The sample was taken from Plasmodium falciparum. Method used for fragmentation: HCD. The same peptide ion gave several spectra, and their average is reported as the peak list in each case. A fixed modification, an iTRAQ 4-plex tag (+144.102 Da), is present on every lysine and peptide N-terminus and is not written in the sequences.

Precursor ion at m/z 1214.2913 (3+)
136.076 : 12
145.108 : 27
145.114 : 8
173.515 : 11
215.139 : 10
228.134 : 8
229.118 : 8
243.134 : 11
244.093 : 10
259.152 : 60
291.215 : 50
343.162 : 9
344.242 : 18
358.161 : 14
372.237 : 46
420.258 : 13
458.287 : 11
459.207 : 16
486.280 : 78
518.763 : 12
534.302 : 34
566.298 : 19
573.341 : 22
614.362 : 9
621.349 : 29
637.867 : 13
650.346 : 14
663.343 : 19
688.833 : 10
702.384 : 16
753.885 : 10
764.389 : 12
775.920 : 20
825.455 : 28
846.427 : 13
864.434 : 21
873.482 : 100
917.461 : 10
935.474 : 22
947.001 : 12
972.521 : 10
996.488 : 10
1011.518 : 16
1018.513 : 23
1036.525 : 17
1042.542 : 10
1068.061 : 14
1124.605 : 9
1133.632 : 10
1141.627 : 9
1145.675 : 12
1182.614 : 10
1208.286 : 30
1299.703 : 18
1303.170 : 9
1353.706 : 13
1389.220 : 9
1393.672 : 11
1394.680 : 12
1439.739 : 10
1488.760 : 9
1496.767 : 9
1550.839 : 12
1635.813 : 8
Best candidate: NINYNTATLEDIIENEVFEEKPIENEK (99%)
Mods: only the fixed ones | Chemical formula: C152[13C]9H254N37[15N]3O55 | Monoisotopic mass: 3639.8521 Da | Matched intensity: 81% | Order not shown by the fragments: L9-D11, N15-E16, P22-I23
Explained peaks: 291.22 y1, 420.26 y2, 534.30 y3, 663.34 y4, 873.48 y6, 1145.68 y7, 573.34 y7 2+, 637.87 y8 2+, 702.38 y9 2+, 1550.84 y10, 775.92 y10 2+, 825.46 y11 2+, 947.00 y13 2+, 1011.52 y14 2+, 1068.06 y15 2+, 1124.61 y16 2+, 1303.17 y19 2+, 1353.71 y20 2+, 1389.22 y21 2+, 1439.74 y22 2+, 1496.77 y23 2+, 259.15 b1, 372.24 b2, 486.28 b3, 864.43 b6, 935.47 b7, 1036.53 b8, 1393.67 b11, 846.43 b6-H2O, 917.46 b7-H2O, 1018.51 b8-H2O, 1488.76 b12-H2O, 344.24 a2, 458.29 a3, 1208.29 p-H2O 3+, 215.14 internal TL, 228.13 internal IN, 229.12 internal DI, 243.13 internal LE, 244.09 internal EN, 343.16 internal NEV, 358.16 internal LED, 459.21 internal TLED, 136.08 Y immonium, 145.11 intact tag, 1394.68 b11 isotope